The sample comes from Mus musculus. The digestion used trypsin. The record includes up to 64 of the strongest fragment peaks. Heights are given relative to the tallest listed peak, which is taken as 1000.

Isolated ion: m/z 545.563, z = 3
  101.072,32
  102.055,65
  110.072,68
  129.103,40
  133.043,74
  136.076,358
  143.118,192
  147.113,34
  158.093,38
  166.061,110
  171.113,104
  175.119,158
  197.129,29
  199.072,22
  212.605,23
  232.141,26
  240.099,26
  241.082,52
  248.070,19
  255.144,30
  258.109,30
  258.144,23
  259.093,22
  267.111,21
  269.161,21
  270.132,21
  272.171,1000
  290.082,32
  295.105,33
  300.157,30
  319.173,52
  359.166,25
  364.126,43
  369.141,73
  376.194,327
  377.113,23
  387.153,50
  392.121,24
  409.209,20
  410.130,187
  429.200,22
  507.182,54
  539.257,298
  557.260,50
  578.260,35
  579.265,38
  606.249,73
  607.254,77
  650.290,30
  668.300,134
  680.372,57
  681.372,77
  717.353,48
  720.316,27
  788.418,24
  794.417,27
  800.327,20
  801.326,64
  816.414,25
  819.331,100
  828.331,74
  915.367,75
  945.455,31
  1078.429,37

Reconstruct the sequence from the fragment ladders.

For the precursor at m/z 545.563 in charge state 3+, the neutral mass is 1633.667 Da.

The y ladder begins at 19.018 (water plus a proton) and is read from the C-terminus:
y1 175.119: +156.101 = R
y2 232.141: +57.022 = G
y3 319.173: +87.032 = S
y4 376.194: +57.021 = G
y5 539.257: +163.063 = Y
y6 668.300: +129.043 = E
y7 828.331: +160.031 = C(+57.02)
y8 915.367: +87.036 = S
y9 1078.429: +163.062 = Y
Intact peptide (MH+) less the final y ion: 556.25 = a gap, not read here

b ions: N-terminus first, starting mass one proton (1.007):
b2 171.113: +170.106 = tentatively A + V, or G + L/I, order unknown
b3 300.157: +129.044 = E
b4 429.200: +129.043 = E
b5 557.260: +128.060 = Q
b6 720.316: +163.056 = Y

These singly charged ions give only part of the sequence: [gap 170.106]EEQYSC[Carbamidomethyl]EYGSGR.

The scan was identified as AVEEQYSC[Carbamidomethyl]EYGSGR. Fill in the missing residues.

Gap 170.106 -> AV (170.106)
The whole peptide comes to 1633.668 Da, against 1633.667 measured.

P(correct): 99%
Assignments: [(175.119, "y1"), (232.141, "y2"), (319.173, "y3"), (376.194, "y4"), (539.257, "y5"), (270.132, "y5++"), (668.300, "y6"), (828.331, "y7"), (915.367, "y8"), (1078.429, "y9"), (171.113, "b2"), (300.157, "b3"), (429.200, "b4"), (557.260, "b5"), (720.316, "b6"), (158.093, "y1-NH3"), (359.166, "y4-NH3"), (650.290, "y6-H2O"), (143.118, "a2"), (240.099, "int(EQ-H2O)"), (241.082, "int(EE-H2O)"), (248.070, "int(SC[Carbamidomethyl])"), (258.109, "int(EQ)"), (259.093, "int(EE)"), (290.082, "int(C[Carbamidomethyl]E)"), (369.141, "int(EEQ-H2O)"), (377.113, "int(SC[Carbamidomethyl]E)"), (387.153, "int(EEQ)"), (101.072, "Imm-Q"), (102.055, "Imm-E"), (133.043, "Imm-C(cam)"), (136.076, "Imm-Y")]